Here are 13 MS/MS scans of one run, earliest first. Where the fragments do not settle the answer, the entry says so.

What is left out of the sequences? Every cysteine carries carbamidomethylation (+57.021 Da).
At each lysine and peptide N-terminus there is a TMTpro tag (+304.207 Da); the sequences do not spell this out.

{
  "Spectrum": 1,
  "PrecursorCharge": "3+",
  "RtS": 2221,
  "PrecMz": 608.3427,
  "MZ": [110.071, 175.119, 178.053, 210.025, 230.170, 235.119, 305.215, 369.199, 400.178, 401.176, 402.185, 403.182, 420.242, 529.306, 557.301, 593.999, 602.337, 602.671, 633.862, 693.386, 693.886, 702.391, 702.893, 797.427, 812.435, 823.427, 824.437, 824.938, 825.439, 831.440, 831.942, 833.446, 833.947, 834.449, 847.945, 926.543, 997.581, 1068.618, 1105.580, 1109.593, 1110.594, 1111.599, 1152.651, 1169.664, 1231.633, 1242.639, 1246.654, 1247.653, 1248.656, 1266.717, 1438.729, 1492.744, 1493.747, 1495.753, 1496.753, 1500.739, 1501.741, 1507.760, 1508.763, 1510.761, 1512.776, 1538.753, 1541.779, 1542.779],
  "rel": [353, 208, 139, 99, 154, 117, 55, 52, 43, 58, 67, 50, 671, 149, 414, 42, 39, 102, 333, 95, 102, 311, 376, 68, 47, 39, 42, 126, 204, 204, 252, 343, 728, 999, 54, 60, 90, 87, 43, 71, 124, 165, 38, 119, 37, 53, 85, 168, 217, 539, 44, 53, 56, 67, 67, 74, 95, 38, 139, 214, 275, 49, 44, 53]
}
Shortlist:
* DHPTAATKMSR [0.99]
PTMs: only the fixed ones
Cleavages seen: 7 of 10
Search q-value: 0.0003
Marked peaks: [(110.071, "immonium H"), (175.119, "y1"), (305.215, "intact tag"), (369.199, "b4-H2O^2+"), (420.242, "b1"), (529.306, "a2"), (557.301, "b2"), (602.337, "p-H2O^3+"), (602.671, "p-NH3^3+"), (633.862, "y9^2+"), (693.386, "y10-H2O^2+"), (693.886, "y10-H2O^2+ 13C"), (702.391, "y10^2+"), (702.893, "y10^2+ 13C"), (926.543, "y5"), (997.581, "y6"), (1068.618, "y7"), (1169.664, "y8"), (1266.717, "y9")]

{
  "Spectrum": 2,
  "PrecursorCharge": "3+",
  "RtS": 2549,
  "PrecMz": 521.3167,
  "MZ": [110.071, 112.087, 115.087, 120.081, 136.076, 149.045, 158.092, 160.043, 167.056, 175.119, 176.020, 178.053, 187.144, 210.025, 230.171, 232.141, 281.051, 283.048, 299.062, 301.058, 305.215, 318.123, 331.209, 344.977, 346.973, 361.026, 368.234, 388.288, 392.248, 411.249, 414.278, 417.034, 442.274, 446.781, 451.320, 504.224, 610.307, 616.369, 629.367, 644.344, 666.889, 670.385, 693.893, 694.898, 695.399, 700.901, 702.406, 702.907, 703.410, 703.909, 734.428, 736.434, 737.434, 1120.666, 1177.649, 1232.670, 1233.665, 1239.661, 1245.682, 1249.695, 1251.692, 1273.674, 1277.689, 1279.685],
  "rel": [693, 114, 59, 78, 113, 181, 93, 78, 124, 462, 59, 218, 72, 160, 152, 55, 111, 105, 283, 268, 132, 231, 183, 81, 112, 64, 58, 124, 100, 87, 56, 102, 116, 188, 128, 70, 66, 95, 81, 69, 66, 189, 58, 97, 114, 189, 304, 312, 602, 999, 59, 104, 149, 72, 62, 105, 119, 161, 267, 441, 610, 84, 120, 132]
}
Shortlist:
* HLDKEVGR [0.99]
PTMs: only the fixed ones
Cleavages seen: 5 of 7
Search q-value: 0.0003
Marked peaks: [(110.071, "immonium H"), (112.087, "immonium R-NH3"), (158.092, "y1-NH3"), (175.119, "y1"), (232.141, "y2"), (305.215, "intact tag"), (331.209, "y3"), (414.278, "a1"), (442.274, "b1"), (446.781, "y5^2+"), (616.369, "b5^2+"), (670.385, "b3"), (1120.666, "y7")]

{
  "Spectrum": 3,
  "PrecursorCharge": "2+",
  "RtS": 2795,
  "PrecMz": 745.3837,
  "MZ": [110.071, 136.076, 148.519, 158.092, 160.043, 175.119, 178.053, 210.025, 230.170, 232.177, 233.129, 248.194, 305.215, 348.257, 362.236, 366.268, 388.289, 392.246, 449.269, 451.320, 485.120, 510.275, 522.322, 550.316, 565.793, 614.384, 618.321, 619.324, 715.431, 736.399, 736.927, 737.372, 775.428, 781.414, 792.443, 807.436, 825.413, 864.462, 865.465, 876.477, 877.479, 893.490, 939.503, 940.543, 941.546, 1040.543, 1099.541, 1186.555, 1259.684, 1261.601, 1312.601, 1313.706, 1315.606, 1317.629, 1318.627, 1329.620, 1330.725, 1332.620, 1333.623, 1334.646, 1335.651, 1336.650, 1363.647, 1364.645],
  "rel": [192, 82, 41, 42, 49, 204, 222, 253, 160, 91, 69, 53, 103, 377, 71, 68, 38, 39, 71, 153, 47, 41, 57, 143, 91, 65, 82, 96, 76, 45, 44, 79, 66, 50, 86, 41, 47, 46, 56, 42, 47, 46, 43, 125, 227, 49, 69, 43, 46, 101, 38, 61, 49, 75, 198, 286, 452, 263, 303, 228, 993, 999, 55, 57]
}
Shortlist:
* SCLAAGHQWR [0.90]
PTMs: only the fixed ones
Cleavages seen: 6 of 9
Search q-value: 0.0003
From protein: Fat storage-inducing transmembrane protein 1 (Fitm1, Q91V79)
Marked peaks: [(110.071, "immonium H"), (158.092, "y1-NH3"), (175.119, "y1"), (305.215, "intact tag"), (392.246, "b1"), (736.399, "b4"), (807.436, "b5"), (825.413, "y7"), (864.462, "b6")]
Probable second peptide in the scan: GSTPQTYK, charge 2, m/z 745.43; its peaks: b2 449.269, y1 451.320, b3 550.316, y2 614.384, y3 715.431, b5 775.428, b6 876.477, y5 940.543

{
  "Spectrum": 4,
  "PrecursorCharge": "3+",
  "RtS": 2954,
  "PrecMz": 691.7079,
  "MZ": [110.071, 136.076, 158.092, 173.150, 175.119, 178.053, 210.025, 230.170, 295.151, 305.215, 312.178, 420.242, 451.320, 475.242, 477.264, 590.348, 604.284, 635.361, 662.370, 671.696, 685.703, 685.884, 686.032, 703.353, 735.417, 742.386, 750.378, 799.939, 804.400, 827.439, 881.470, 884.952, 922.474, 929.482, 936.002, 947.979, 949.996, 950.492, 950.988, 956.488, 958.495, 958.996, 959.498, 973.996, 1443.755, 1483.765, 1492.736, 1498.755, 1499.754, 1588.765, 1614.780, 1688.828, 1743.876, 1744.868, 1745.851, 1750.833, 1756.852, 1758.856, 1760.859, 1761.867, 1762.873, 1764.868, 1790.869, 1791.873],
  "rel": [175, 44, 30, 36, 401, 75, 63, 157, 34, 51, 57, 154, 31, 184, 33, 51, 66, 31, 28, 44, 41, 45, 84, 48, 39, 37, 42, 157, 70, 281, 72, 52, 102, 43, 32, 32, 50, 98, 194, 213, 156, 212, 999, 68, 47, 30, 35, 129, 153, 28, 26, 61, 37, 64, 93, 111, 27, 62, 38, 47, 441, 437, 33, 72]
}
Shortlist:
* DGLCSKTVEYHR [0.99]
PTMs: only the fixed ones
Cleavages seen: 10 of 11
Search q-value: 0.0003
Marked peaks: [(110.071, "immonium H"), (136.076, "immonium Y"), (158.092, "y1-NH3"), (175.119, "y1"), (295.151, "y2-NH3"), (305.215, "intact tag"), (312.178, "y2"), (420.242, "b1"), (475.242, "y3"), (477.264, "b2"), (590.348, "b3"), (604.284, "y4"), (635.361, "b6^2+"), (662.370, "y8^2+"), (685.703, "p-H2O^3+"), (685.884, "b7^2+"), (686.032, "p-NH3^3+"), (703.353, "y5"), (735.417, "b8^2+"), (742.386, "y9^2+"), (750.378, "b4"), (799.939, "b9^2+"), (804.400, "y6"), (827.439, "y11^2+"), (881.470, "b10^2+"), (949.996, "b11^2+"), (950.492, "b11^2+ 13C"), (950.988, "b11^2+ 13C2"), (1483.765, "y9")]

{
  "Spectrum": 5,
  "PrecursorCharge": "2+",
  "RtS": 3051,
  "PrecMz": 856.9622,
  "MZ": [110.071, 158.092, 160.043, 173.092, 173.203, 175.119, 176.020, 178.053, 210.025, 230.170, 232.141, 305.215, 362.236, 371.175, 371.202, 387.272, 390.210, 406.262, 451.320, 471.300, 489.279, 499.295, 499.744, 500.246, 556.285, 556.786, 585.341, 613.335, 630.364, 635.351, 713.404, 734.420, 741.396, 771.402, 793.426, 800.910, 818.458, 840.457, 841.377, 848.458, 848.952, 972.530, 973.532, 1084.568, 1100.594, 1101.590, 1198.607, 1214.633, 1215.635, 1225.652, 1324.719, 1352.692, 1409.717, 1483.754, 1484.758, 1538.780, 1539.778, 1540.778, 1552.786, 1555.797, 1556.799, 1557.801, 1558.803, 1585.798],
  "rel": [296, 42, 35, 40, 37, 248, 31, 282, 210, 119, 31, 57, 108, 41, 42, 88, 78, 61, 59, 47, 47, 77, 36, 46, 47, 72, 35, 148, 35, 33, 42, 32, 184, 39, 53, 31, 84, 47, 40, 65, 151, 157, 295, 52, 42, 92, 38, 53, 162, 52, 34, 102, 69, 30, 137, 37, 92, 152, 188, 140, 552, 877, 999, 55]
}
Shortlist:
* GHNQPCLLVGTGR [0.99]
PTMs: only the fixed ones
Cleavages seen: 10 of 12
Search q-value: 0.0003
From protein: Multifunctional protein CAD (Cad, B2RQC6)
Marked peaks: [(110.071, "immonium H"), (158.092, "y1-NH3"), (175.119, "y1"), (232.141, "y2"), (305.215, "intact tag"), (362.236, "b1"), (371.175, "internal PCL"), (390.210, "y4"), (471.300, "a2"), (489.279, "y5"), (499.295, "b2"), (499.744, "b6^2+"), (556.285, "b7^2+"), (585.341, "a3"), (613.335, "b3"), (713.404, "a4"), (741.396, "b4"), (848.458, "p-NH3^2+"), (972.530, "y9"), (1100.594, "y10"), (1214.633, "y11")]

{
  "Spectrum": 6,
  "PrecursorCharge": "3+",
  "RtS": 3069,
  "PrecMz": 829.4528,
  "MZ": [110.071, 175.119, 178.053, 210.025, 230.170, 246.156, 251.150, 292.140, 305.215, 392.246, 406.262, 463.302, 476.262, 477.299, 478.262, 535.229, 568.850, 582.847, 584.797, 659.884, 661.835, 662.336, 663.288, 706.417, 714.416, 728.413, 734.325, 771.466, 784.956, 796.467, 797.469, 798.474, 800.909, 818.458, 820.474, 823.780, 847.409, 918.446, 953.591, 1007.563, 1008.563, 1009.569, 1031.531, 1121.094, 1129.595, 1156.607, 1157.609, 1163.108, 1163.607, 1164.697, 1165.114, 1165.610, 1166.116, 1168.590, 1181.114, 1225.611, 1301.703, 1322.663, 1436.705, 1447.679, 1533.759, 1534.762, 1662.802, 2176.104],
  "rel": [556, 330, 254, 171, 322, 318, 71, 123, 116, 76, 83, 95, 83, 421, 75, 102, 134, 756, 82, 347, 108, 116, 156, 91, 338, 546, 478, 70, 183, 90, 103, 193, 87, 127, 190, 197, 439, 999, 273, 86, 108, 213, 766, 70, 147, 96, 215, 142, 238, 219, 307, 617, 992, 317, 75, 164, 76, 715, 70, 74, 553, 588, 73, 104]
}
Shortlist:
* SKEPNPGHLAIAQCEAR [0.99]
PTMs: only the fixed ones
Cleavages seen: 15 of 16
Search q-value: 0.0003
From protein: NAD-dependent protein deacylase sirtuin-5, mitochondrial (Sirt5, Q8K2C6)
Marked peaks: [(110.071, "immonium H"), (175.119, "y1"), (246.156, "y2"), (251.150, "internal HL"), (292.140, "internal PGH"), (305.215, "intact tag"), (392.246, "b1"), (476.262, "internal PGHLA"), (477.299, "b3^2+"), (535.229, "y4"), (582.847, "b5^2+"), (584.797, "y10^2+"), (659.884, "b7^2+"), (661.835, "y12^2+"), (662.336, "y12^2+ 13C"), (663.288, "y5"), (728.413, "b8^2+"), (734.325, "y6"), (784.956, "b9^2+"), (820.474, "b10^2+"), (823.780, "p-NH3^3+"), (847.409, "y7"), (918.446, "y8"), (953.591, "b3"), (1031.531, "y9"), (1121.094, "b15^2+"), (1164.697, "b5"), (1168.590, "y10"), (1225.611, "y11"), (1322.663, "y12"), (1436.705, "y13"), (1533.759, "y14"), (1534.762, "y14 13C"), (1662.802, "y15")]

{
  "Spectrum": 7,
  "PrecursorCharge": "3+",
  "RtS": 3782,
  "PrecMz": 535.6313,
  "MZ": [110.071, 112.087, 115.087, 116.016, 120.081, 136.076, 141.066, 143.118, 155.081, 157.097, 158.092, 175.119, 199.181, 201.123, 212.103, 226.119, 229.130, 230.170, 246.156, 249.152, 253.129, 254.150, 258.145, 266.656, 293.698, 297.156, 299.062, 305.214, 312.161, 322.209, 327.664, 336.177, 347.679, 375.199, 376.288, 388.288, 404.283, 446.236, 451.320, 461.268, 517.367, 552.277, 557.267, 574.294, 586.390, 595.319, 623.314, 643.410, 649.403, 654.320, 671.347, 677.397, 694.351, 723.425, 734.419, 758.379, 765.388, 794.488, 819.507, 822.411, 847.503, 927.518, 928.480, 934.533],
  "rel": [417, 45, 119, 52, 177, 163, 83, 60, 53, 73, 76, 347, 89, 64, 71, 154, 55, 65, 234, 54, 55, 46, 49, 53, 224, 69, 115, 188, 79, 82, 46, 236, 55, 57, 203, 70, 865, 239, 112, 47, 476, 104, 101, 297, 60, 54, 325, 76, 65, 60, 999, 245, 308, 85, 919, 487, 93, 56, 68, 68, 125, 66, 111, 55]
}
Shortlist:
* VICGLSPQAEAR [0.99]
PTMs: only the fixed ones
Cleavages seen: 11 of 11
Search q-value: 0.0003
From protein: SH3 domain and tetratricopeptide repeats 1 (Sh3tc1, G3X9F6)
Marked peaks: [(112.087, "immonium R-NH3"), (158.092, "y1-NH3"), (175.119, "y1"), (201.123, "internal LS"), (226.119, "internal PQ"), (229.130, "y2-NH3"), (246.156, "y2"), (258.145, "internal GLS"), (297.156, "internal PQA"), (305.214, "intact tag"), (327.664, "y6-NH3^2+"), (336.177, "y6^2+"), (375.199, "y3"), (376.288, "a1"), (404.283, "b1"), (446.236, "y4"), (517.367, "b2"), (557.267, "y5-NH3"), (574.294, "y5"), (649.403, "a3"), (654.320, "y6-NH3"), (671.347, "y6"), (677.397, "b3"), (734.419, "b4"), (758.379, "y7"), (819.507, "a5"), (847.503, "b5"), (928.480, "y9"), (934.533, "b6")]

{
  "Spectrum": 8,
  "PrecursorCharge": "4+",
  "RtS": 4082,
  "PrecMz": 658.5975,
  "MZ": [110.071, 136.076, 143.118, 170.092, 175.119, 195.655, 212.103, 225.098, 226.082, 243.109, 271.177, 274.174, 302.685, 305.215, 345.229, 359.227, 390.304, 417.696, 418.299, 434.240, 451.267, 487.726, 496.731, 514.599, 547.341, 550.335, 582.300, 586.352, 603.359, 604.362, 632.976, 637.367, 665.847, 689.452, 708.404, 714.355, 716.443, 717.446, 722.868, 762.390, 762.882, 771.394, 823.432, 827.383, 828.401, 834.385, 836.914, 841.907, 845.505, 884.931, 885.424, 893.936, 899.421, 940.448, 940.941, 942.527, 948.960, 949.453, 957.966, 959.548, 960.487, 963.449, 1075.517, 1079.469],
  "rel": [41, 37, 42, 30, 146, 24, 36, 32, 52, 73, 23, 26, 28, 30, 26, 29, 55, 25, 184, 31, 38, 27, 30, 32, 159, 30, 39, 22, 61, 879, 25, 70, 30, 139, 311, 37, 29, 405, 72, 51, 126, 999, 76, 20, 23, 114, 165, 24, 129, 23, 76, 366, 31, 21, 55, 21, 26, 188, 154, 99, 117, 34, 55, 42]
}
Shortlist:
* IEGIQNMPNVRDHDASVYLR [0.99]
PTMs: only the fixed ones
Cleavages seen: 17 of 19
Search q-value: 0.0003
From protein: Sarcosine dehydrogenase, mitochondrial (Sardh, Q99LB7)
Marked peaks: [(110.071, "immonium H"), (136.076, "immonium Y"), (175.119, "y1"), (212.103, "internal PN"), (243.109, "internal QN"), (271.177, "y2-NH3"), (305.215, "intact tag"), (390.304, "a1"), (418.299, "b1"), (434.240, "y3-NH3"), (451.267, "y3"), (514.599, "y13^3+"), (547.341, "b2"), (550.335, "y4"), (582.300, "internal PNVRD"), (586.352, "b3-H2O"), (604.362, "b3"), (637.367, "y5"), (665.847, "y11^2+"), (689.452, "a4"), (708.404, "y6"), (714.355, "y12-NH3^2+"), (717.446, "b4"), (722.868, "y12^2+"), (762.390, "y13-H2O^2+"), (762.882, "y13-NH3^2+"), (771.394, "y13^2+"), (823.432, "y7"), (828.401, "y14-NH3^2+"), (836.914, "y14^2+"), (845.505, "b5"), (884.931, "y15-H2O^2+"), (885.424, "y15-NH3^2+"), (893.936, "y15^2+"), (942.527, "b6-NH3"), (948.960, "y16-H2O^2+"), (949.453, "y16-NH3^2+"), (957.966, "y16^2+"), (959.548, "b6"), (960.487, "y8"), (1075.517, "y9")]

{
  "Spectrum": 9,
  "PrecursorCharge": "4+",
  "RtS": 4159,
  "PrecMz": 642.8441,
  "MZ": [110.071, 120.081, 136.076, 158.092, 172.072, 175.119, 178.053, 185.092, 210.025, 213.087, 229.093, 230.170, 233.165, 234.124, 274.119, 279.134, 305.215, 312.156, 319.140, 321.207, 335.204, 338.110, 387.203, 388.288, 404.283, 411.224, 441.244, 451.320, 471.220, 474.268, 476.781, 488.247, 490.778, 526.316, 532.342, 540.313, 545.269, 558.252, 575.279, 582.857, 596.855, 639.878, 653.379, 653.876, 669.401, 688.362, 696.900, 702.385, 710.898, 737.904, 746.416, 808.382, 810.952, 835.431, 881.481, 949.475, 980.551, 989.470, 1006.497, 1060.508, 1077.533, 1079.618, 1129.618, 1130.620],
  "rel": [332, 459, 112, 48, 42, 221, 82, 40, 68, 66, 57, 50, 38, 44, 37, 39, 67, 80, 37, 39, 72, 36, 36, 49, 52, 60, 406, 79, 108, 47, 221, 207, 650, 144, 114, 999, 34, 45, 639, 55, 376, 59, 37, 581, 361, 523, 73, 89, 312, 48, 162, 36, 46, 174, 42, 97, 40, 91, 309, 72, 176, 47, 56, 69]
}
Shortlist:
* VAGHPDVVINNAAGNFISPSER [0.99]
PTMs: only the fixed ones
Cleavages seen: 17 of 21
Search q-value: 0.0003
From protein: 2,4-dienoyl-CoA reductase [(3E)-enoyl-CoA-producing], mitochondrial (Decr1, Q9CQ62)
Marked peaks: [(110.071, "immonium H"), (120.081, "immonium F"), (158.092, "y1-NH3"), (172.072, "internal GN"), (175.119, "y1"), (185.092, "internal SP"), (213.087, "internal PD"), (229.093, "internal NN"), (305.215, "intact tag"), (312.156, "internal PDV"), (319.140, "internal GNF"), (335.204, "b4^2+"), (404.283, "b1"), (411.224, "internal PDVV"), (441.244, "b6^2+"), (471.220, "y4-NH3"), (488.247, "y4"), (490.778, "b7^2+"), (532.342, "b3"), (540.313, "b8^2+"), (558.252, "y5-NH3"), (575.279, "y5"), (596.855, "b9^2+"), (653.876, "b10^2+"), (669.401, "b4"), (688.362, "y6"), (702.385, "b11-NH3^2+"), (710.898, "b11^2+"), (737.904, "b12-NH3^2+"), (746.416, "b12^2+"), (835.431, "y7"), (881.481, "b6"), (949.475, "y8"), (980.551, "b7"), (989.470, "y9-NH3"), (1006.497, "y9"), (1060.508, "y10-NH3"), (1077.533, "y10"), (1079.618, "b8")]

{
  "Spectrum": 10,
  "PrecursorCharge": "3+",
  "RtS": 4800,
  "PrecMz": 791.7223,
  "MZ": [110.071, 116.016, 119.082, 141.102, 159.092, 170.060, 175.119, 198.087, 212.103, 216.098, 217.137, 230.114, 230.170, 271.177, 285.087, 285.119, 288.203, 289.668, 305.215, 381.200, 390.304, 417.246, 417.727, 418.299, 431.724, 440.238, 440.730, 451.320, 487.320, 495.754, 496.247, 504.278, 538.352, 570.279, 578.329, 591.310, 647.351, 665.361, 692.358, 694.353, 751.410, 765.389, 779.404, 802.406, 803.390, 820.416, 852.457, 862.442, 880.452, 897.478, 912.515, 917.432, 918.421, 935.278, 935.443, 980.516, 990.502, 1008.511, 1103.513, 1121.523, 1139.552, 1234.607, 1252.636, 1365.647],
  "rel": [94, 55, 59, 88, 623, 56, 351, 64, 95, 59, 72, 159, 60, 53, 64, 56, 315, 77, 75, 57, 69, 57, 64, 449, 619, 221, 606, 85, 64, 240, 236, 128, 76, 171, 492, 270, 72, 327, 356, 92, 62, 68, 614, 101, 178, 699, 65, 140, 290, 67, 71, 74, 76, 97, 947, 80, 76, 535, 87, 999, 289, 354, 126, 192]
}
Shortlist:
* LCSNTQMLWDQTSSEIR [0.99]
PTMs: only the fixed ones
Cleavages seen: 16 of 16
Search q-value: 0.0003
Marked peaks: [(159.092, "immonium W"), (175.119, "y1"), (198.087, "internal NT-H2O"), (212.103, "internal TQ-H2O"), (216.098, "internal NT"), (230.114, "internal TQ"), (271.177, "y2-NH3"), (288.203, "y2"), (305.215, "intact tag"), (390.304, "a1"), (417.246, "y3"), (418.299, "b1"), (504.278, "y4"), (578.329, "b2"), (591.310, "y5"), (647.351, "b3-H2O"), (665.361, "b3"), (692.358, "y6"), (751.410, "a4"), (779.404, "b4"), (802.406, "y7-H2O"), (803.390, "y7-NH3"), (820.416, "y7"), (852.457, "a5"), (862.442, "b5-H2O"), (880.452, "b5"), (917.432, "y8-H2O"), (918.421, "y8-NH3"), (935.443, "y8"), (980.516, "a6"), (990.502, "b6-H2O"), (1008.511, "b6"), (1103.513, "y9-H2O"), (1121.523, "y9"), (1139.552, "b7"), (1234.607, "y10"), (1252.636, "b8"), (1365.647, "y11")]

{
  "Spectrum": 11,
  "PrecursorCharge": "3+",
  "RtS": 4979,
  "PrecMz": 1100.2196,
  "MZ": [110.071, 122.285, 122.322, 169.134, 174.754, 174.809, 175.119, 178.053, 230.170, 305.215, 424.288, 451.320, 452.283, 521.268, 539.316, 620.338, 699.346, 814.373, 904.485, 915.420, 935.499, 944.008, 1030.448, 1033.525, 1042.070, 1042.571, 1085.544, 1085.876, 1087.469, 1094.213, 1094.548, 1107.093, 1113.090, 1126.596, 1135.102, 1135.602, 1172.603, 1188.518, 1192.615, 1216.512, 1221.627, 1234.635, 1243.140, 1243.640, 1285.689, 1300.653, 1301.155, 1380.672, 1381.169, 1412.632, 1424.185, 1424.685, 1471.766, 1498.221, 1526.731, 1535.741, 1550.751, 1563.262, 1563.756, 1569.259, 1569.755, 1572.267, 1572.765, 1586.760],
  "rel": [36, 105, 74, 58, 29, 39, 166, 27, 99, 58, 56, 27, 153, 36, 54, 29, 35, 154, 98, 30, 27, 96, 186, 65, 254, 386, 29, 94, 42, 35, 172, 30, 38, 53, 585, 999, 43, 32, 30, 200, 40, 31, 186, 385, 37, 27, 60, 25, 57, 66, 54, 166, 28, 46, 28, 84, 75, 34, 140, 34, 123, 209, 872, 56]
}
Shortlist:
* FSCDTDGEPVPTVTWLREGQVVSTSAR [0.99]
PTMs: only the fixed ones
Cleavages seen: 14 of 26
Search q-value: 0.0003
From protein: Titin (Ttn, A2ASS6)
Marked peaks: [(175.119, "y1"), (305.215, "intact tag"), (424.288, "a1"), (452.283, "b1"), (521.268, "y5"), (539.316, "b2"), (620.338, "y6"), (699.346, "b3"), (814.373, "b4"), (904.485, "y9"), (915.420, "b5"), (935.499, "y17-NH3^2+"), (944.008, "y17^2+"), (1030.448, "b6"), (1033.525, "y10"), (1042.070, "y19^2+"), (1042.571, "y19^2+ 13C"), (1087.469, "b7"), (1094.213, "p-H2O^3+"), (1094.548, "p-NH3^3+"), (1126.596, "y21-NH3^2+"), (1135.102, "y21^2+"), (1135.602, "y21^2+ 13C"), (1172.603, "y11-NH3"), (1188.518, "a8"), (1192.615, "y22^2+"), (1216.512, "b8"), (1234.635, "y23-NH3^2+"), (1243.140, "y23^2+"), (1243.640, "y23^2+ 13C"), (1285.689, "y12-NH3"), (1300.653, "y24^2+"), (1301.155, "y24^2+ 13C"), (1380.672, "y25^2+"), (1381.169, "b22-NH3^2+"), (1412.632, "b10"), (1424.185, "y26^2+"), (1424.685, "b23-NH3^2+"), (1471.766, "y13-NH3")]

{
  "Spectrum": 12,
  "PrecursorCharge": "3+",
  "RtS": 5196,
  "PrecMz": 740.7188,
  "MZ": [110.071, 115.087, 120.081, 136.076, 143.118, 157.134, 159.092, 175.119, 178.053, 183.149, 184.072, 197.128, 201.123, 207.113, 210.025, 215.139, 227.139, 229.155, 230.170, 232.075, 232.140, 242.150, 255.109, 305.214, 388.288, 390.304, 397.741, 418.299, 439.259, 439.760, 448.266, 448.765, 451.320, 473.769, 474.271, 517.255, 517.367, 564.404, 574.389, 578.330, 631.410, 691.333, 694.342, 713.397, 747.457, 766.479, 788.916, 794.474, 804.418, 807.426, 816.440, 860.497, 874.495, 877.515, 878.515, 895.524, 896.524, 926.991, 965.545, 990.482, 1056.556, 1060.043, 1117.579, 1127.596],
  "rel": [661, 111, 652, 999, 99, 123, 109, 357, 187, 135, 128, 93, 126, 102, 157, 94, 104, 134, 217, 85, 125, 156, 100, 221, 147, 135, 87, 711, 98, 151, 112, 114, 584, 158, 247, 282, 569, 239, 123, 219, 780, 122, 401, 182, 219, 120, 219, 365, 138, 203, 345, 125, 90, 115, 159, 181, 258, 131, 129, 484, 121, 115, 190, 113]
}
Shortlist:
* LVNQDADGIGEICLWGR [0.99]
PTMs: only the fixed ones
Cleavages seen: 10 of 16
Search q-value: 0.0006
From protein: Long-chain-fatty-acid--CoA ligase ACSBG1 (Acsbg1, Q99PU5)
Marked peaks: [(159.092, "immonium W"), (175.119, "y1"), (232.140, "y2"), (305.214, "intact tag"), (390.304, "a1"), (418.299, "b1"), (517.367, "b2"), (631.410, "b3"), (691.333, "y5"), (804.418, "y6"), (874.495, "b5"), (990.482, "y8"), (1117.579, "b8")]

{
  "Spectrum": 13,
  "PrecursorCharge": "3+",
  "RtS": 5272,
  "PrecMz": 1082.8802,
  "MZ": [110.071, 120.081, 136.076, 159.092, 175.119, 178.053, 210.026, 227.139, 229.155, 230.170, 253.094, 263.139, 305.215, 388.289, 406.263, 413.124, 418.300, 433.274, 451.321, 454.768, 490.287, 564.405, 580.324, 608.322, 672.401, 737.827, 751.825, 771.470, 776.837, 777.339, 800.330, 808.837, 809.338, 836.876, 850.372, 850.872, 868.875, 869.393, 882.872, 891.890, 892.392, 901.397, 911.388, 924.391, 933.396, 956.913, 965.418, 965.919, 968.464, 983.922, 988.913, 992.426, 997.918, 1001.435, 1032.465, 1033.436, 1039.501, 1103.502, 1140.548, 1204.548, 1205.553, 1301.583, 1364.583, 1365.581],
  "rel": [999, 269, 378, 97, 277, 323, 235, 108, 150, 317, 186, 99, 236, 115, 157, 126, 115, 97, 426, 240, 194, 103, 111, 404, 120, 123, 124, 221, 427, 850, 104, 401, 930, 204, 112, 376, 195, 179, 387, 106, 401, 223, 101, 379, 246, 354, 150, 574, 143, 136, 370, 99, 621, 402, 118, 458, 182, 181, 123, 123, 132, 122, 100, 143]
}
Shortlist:
* QPAAVHALIDETQNCDDIAMNFLVTR [0.60]
Marked peaks: [(110.071, "immonium H"), (120.081, "immonium F"), (175.119, "y1"), (305.215, "intact tag"), (433.274, "b1"), (454.768, "b6^2+"), (490.287, "b7^2+"), (672.401, "b4"), (771.470, "b5")]

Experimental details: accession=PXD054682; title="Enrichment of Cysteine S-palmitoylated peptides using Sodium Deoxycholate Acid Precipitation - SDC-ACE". Organisms in this study: Acyrthosiphon pisum and Mus musculus. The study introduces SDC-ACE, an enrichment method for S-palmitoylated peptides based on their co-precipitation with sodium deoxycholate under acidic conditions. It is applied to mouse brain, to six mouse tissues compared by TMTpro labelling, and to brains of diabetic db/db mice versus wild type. Proteolytic enzyme: trypsin. The fragmentation method was HCD.